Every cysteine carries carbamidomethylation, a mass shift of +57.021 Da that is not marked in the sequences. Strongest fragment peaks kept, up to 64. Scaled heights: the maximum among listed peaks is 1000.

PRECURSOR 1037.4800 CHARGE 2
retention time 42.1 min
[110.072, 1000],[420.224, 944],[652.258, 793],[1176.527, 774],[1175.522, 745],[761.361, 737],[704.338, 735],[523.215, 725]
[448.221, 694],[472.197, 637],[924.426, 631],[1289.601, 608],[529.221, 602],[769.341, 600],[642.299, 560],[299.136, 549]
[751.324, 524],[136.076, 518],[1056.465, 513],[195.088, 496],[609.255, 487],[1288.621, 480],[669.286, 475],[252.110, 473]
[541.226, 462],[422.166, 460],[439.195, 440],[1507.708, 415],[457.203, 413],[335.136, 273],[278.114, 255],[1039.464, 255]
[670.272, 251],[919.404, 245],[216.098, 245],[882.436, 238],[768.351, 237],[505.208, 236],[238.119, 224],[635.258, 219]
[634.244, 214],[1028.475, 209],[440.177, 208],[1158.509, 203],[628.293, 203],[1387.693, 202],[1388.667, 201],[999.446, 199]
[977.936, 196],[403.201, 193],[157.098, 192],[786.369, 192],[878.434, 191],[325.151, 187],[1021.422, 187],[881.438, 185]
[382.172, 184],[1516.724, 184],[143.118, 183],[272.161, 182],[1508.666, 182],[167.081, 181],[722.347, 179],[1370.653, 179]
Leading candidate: TGPSNTEVIHNYGHGGYGLT (high, 90%)
Monoisotopic mass: 2072.9552 Da
Matched intensity: 60%
Cleavages seen: 10 of 19
Source protein: D-amino-acid oxidase (DAO, P14920)
Position in protein: 298-317
Organism: Homo sapiens
Measured neutral mass: 2072.945 Da
Fragment ions:
[110.072, 1000] imm. H,[420.224, 944] unknown,[652.258, 793] unknown,[1176.527, 774] y11 isotope,[1175.522, 745] y11,[761.361, 737] y8,[704.338, 735] y7,[523.215, 725] unknown
[448.221, 694] unknown,[472.197, 637] int HNYG,[924.426, 631] y9,[1289.601, 608] unknown,[529.221, 602] unknown,[769.341, 600] b8-NH3,[642.299, 560] unknown,[299.136, 549] int PSN
[751.324, 524] unknown,[136.076, 518] imm. Y,[1056.465, 513] unknown,[195.088, 496] int GH,[609.255, 487] unknown,[1288.621, 480] y12,[669.286, 475] b7-H2O,[252.110, 473] int HN
[541.226, 462] b6-NH3,[422.166, 460] unknown,[439.195, 440] b5-H2O,[1507.708, 415] b14,[457.203, 413] b5,[335.136, 273] int NYG,[278.114, 255] int NY,[1039.464, 255] unknown
[670.272, 251] b7-NH3,[919.404, 245] unknown,[216.098, 245] int NT,[882.436, 238] b9-NH3,[768.351, 237] b8-H2O,[505.208, 236] unknown,[238.119, 224] b3-H2O,[635.258, 219] unknown
[634.244, 214] unknown,[1028.475, 209] p-H2O++,[440.177, 208] b5-NH3,[1158.509, 203] y11-NH3,[628.293, 203] int PSNTEV,[1387.693, 202] y13,[1388.667, 201] unknown,[999.446, 199] unknown
[977.936, 196] b19++,[403.201, 193] unknown,[157.098, 192] unknown,[786.369, 192] b8,[878.434, 191] unknown,[325.151, 187] b4-H2O,[1021.422, 187] y10-NH3,[881.438, 185] b9-H2O
[382.172, 184] unknown,[1516.724, 184] y14,[143.118, 183] unknown,[272.161, 182] y3-H2O,[1508.666, 182] unknown,[167.081, 181] unknown,[722.347, 179] unknown,[1370.653, 179] b13

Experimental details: Biological source: Homo sapiens. Fragmentation was done with HCD.